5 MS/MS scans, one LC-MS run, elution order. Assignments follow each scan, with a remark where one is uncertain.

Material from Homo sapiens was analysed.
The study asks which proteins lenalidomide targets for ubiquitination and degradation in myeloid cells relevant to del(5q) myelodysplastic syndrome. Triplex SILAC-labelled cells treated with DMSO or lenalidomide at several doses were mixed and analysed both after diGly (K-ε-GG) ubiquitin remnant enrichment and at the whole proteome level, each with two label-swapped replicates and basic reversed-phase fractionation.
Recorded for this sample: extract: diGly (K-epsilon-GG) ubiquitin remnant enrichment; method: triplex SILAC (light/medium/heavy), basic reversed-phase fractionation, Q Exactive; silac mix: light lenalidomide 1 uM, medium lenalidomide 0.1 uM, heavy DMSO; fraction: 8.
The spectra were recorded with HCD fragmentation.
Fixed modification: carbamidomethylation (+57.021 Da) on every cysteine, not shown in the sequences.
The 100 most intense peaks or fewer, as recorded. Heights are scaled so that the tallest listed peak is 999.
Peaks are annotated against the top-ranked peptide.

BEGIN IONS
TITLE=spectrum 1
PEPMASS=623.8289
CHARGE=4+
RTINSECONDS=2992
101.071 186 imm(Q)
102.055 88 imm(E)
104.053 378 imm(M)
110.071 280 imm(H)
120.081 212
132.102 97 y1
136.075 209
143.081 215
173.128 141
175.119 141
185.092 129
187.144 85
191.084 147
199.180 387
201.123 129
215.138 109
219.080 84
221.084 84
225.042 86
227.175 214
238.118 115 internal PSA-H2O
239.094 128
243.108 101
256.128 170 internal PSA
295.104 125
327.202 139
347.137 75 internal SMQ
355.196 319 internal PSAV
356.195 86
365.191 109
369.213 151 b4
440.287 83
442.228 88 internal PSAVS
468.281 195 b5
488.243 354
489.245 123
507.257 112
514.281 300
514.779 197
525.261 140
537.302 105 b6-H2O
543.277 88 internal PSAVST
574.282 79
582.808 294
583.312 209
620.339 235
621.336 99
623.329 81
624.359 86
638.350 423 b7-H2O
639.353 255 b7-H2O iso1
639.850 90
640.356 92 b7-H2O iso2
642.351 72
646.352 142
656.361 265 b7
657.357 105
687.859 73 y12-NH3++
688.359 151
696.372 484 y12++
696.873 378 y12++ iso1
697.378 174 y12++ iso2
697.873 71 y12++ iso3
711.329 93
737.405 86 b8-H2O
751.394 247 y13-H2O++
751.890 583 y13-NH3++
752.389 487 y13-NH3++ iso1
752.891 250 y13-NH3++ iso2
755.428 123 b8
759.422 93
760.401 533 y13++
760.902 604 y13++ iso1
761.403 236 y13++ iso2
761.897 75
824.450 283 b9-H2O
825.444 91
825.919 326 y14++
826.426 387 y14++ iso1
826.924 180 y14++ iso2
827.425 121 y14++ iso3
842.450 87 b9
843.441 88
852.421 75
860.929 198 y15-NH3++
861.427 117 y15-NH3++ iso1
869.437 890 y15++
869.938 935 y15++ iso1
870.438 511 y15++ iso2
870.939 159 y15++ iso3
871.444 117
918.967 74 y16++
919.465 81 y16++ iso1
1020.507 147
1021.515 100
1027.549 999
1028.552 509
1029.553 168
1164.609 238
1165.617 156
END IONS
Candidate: IPSAVSTVSMQN(+0.98)IHPKSLPSERI
P(correct): 0.80

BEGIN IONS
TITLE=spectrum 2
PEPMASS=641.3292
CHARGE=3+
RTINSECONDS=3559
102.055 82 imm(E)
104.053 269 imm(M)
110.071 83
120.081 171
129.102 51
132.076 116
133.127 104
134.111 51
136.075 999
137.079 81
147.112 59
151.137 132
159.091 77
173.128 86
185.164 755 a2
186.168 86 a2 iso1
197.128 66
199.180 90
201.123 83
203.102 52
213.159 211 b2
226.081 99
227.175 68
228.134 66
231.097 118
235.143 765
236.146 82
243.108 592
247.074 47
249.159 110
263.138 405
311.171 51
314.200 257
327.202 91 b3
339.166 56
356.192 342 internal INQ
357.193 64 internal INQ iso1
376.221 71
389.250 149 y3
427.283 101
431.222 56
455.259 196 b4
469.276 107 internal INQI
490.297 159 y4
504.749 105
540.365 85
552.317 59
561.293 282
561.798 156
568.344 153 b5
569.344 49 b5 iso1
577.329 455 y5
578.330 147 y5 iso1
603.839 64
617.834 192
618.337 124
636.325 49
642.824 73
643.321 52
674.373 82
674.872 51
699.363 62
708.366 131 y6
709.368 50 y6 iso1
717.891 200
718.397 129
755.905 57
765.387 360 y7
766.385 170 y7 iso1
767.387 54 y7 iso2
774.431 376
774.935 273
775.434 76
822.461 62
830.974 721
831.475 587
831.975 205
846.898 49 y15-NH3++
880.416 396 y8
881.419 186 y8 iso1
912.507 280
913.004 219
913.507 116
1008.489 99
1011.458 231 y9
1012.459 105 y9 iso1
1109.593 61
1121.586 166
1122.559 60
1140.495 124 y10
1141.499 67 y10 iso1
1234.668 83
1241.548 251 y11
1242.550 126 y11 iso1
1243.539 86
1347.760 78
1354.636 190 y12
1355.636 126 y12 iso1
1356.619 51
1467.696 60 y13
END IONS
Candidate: VINQILTEMDGMSTKKN
P(correct): 0.99
Order taken from the database: V1-I2, K15-N17

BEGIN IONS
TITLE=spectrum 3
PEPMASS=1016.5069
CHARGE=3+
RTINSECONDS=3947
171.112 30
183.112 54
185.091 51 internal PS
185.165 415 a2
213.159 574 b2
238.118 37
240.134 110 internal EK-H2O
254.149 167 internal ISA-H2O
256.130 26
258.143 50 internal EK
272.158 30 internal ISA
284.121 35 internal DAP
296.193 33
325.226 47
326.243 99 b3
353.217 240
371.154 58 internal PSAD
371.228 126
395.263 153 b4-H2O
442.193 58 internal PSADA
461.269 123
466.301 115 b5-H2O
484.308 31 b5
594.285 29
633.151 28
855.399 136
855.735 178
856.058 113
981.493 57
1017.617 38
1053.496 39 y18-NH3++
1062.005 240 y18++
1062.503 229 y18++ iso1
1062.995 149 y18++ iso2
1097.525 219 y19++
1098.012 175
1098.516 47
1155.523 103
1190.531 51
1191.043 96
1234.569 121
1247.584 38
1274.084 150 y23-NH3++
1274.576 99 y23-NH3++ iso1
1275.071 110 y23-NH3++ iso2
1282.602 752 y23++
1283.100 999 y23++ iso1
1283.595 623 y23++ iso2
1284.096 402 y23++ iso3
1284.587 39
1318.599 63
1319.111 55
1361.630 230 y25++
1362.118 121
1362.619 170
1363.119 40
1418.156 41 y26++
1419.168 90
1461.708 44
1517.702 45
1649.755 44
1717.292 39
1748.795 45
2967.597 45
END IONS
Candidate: VIISAPSADAPMFVMGVN(+0.98)HEKYDNSLKI
P(correct): 0.35
Competing matches: VIISAPSADAPMFVMGVNHEKYDN(+0.98)SLKI (0.25)

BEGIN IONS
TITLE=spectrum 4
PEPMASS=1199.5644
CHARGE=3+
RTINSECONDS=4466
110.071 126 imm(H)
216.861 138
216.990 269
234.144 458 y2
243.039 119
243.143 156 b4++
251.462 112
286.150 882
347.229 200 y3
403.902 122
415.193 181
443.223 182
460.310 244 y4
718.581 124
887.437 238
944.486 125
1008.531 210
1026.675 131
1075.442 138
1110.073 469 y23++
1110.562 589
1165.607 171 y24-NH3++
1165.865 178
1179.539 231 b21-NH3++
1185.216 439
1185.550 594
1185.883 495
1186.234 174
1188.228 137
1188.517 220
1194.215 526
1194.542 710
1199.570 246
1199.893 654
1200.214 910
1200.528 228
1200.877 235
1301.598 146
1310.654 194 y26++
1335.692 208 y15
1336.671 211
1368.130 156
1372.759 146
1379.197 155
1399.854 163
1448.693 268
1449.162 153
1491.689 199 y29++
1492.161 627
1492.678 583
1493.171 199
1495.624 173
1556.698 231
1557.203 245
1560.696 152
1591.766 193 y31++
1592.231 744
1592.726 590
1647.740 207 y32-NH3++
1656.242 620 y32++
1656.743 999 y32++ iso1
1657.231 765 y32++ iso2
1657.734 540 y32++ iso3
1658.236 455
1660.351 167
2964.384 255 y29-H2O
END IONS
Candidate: RKEAESCDCLQGFQLTHSLGGGTGSGMGTLLLSK via the M+1 peak
P(correct): 0.50
Competing matches: RKEAESCDCLQ(+0.98)GFQLTHSLGGGTGSGMGTLLLSK (0.15); RKEAESCDCLQ(+0.98)GFQLTHSLGGGTGSGMGTLLISK (0.15)

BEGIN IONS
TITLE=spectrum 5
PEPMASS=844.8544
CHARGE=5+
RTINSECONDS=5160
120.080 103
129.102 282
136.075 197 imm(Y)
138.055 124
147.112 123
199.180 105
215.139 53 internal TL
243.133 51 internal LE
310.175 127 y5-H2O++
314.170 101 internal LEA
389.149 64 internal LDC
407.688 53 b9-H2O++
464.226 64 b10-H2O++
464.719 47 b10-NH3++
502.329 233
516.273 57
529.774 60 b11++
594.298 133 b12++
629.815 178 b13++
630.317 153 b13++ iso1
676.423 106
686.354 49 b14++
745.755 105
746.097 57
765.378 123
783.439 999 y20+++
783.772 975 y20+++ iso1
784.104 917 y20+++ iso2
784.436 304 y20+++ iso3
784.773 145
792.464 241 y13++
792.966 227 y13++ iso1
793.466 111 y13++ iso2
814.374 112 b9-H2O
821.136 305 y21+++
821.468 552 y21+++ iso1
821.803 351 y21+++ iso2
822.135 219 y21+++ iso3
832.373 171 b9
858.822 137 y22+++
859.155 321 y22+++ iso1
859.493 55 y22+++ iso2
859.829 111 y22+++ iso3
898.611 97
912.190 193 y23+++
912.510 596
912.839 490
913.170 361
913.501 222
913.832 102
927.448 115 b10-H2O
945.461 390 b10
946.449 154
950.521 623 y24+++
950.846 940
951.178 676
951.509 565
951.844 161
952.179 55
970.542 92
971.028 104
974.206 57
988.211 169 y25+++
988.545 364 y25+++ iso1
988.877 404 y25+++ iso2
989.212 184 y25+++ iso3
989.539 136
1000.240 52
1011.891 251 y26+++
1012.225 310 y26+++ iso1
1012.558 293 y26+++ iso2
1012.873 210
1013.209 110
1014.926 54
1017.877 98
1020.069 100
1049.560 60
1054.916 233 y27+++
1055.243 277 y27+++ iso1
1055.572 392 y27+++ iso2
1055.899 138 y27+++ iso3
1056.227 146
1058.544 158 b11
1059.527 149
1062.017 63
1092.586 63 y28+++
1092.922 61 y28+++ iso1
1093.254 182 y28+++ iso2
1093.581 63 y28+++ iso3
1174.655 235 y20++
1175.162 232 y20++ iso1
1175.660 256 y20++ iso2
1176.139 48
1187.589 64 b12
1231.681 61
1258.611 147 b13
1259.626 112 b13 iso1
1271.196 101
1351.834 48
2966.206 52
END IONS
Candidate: KDGNASGTTLLEALDCILPPTRPTDKPLRLPLQ(+0.98)DVYKI
P(correct): 0.90
Order taken from the database: K1-T9, P19-D25, K26-I38